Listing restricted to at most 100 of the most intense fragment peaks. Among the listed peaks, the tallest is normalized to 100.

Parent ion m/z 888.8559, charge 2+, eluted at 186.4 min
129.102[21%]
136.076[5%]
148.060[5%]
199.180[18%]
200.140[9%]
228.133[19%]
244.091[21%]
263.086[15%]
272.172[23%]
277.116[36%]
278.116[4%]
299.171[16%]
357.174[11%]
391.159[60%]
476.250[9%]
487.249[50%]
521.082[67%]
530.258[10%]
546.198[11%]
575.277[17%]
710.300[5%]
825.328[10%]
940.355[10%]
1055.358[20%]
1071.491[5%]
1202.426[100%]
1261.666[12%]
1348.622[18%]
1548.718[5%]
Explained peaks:
148.060  y(1) +E
263.086  y(2) +D
1202.426  y(10)
277.116  b(2) +FE
391.159  b(3) +N
575.277  b(5) +LA
299.171  int(NLA)
357.174  int(ENL)
136.076  imm. Y
Candidate sequences:
1. FENLAPGMYNFDDDE - 90%
PTMs: none
Calculated monoisotopic mass: 1775.6985 Da
Precursor mass error: -0.7 ppm
Explained intensity: 43%
Backbone bonds with an ion: 5 of 14
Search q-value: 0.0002
Protein match: Replicative DNA helicase (dnaB, Q88DF2)
Taxon: Pseudomonas putida
Observed mass: 1775.697 Da
Order not fixed by the main ion series: F1-E2, L4-A5, P6-D13

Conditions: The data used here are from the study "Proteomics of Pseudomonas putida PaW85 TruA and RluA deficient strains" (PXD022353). In terms of species, the sample is from Pseudomonas putida KT2440. The sample: strain: PaW85 (KT2440 isogenic); material: whole cells; genotype: wild type; medium: M9 glucose + casamino acids; time: mid-log phase. Protease used: trypsin. Analysis was carried out on LTQ Orbitrap XL.